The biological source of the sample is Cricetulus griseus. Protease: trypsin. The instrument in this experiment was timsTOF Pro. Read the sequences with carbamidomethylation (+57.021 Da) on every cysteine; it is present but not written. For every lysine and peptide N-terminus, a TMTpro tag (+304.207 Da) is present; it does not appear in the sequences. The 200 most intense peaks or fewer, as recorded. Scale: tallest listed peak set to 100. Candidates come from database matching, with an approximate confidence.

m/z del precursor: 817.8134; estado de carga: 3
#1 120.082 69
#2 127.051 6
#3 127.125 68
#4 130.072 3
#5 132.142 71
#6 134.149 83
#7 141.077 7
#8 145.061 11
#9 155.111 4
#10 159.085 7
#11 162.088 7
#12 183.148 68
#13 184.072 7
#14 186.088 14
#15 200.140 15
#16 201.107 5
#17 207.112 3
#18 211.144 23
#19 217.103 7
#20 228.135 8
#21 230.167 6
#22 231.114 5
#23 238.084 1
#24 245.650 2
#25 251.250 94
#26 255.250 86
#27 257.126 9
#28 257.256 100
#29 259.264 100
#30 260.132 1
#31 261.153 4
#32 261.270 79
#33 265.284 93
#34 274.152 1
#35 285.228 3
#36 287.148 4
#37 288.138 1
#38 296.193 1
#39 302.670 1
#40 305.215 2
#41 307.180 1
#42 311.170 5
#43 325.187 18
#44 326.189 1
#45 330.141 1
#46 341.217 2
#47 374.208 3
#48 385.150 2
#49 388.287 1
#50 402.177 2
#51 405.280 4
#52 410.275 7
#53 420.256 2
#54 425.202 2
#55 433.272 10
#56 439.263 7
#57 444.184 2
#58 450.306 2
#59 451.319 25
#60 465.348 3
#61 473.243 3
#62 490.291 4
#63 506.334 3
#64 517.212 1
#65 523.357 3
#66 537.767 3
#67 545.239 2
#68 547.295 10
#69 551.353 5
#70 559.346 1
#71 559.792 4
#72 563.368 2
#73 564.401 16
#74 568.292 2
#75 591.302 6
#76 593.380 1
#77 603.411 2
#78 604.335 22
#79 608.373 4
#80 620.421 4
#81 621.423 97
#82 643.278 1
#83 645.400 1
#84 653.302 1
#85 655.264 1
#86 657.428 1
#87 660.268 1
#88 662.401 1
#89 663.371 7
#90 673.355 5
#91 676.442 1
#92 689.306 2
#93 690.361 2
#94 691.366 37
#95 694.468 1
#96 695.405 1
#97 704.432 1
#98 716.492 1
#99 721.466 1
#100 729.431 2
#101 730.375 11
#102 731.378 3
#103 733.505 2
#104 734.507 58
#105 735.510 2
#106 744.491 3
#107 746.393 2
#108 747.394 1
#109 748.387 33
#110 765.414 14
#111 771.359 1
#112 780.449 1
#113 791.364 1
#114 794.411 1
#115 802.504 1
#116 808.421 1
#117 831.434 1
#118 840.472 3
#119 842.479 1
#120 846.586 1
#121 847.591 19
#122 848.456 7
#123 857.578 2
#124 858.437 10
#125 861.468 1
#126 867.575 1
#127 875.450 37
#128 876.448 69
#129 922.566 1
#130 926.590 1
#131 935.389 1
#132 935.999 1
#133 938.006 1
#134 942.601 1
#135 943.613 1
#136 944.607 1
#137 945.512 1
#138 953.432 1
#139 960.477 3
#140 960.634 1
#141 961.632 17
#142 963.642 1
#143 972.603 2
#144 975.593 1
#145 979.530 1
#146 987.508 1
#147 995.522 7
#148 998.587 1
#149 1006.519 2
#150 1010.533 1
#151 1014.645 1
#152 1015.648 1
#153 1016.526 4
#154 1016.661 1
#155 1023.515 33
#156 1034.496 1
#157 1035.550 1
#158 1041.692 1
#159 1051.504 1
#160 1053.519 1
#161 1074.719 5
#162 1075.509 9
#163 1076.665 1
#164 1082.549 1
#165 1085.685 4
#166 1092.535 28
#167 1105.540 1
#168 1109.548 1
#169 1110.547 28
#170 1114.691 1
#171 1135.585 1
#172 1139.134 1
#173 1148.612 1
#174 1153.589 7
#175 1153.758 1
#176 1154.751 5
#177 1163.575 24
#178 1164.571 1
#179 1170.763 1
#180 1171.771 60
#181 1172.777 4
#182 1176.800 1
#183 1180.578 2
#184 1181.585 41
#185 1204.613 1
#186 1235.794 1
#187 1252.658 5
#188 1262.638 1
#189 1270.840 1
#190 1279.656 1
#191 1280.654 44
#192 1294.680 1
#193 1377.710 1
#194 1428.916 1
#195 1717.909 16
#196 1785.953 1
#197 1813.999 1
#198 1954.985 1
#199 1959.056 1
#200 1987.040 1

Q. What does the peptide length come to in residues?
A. Peptide length = 19 residues.

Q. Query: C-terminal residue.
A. K, lysine.

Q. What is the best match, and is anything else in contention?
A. QGGGSGQFSAVPLNLIGLK
Probability correct: 99%
Also possible: none

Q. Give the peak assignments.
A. 451.319 (y1), 564.401 (y2), 621.423 (y3), 734.507 (y4), 847.591 (y5), 961.632 (y6), 1074.719 (y7), 1171.771 (y8), 1270.840 (y9), 1428.916 (y11), 433.272 (b1), 490.291 (b2), 604.335 (b4), 691.366 (b5), 748.387 (b6), 876.448 (b7), 1023.515 (b8), 1110.547 (b9), 1181.585 (b10), 1280.654 (b11), 1377.710 (b12), 1717.909 (b15), 603.411 (y3-H2O), 716.492 (y4-H2O), 1154.751 (y8-NH3), 673.355 (b5-H2O), 730.375 (b6-H2O), 858.437 (b7-H2O), 1092.535 (b9-H2O), 1163.575 (b10-H2O), 1262.638 (b11-H2O), 405.280 (a1), 663.371 (a5), 848.456 (a7), 995.522 (a8), 1082.549 (a9), 1153.589 (a10), 1252.658 (a11), 127.051 (internal GS-H2O), 145.061 (internal GS), 183.148 (internal PL-CO), 186.088 (internal GQ), 200.140 (internal LN-CO), 211.144 (internal PL), 228.135 (internal LN), 325.187 (internal PLN), 330.141 (internal GSGQ), 341.217 (internal LNL), 551.353 (internal PLNLI), 608.373 (internal PLNLIG), 120.082 (immonium F), 305.215 (intact tag), 127.125 (reporter ion), 132.142 (reporter ion), 134.149 (reporter ion), 326.189 (internal PLN+i), 731.378 (b6-H2O+i), 735.510 (y4+i), 1164.571 (b10-H2O+i), 1172.777 (y8+i)

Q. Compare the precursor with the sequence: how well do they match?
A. Referenced to the computed m/z of 817.8120, the error is +1.7 ppm.

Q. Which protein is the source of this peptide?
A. Phosphoserine aminotransferase (Psat1, A0A8C2QFJ2), residues 76 to 94; number of other genes with the same peptide: 1.

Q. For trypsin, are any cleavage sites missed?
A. None were missed.

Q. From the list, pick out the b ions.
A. b1, b2, b4, b5, b6, b7, b8, b9, b10, b11, b12 and b15.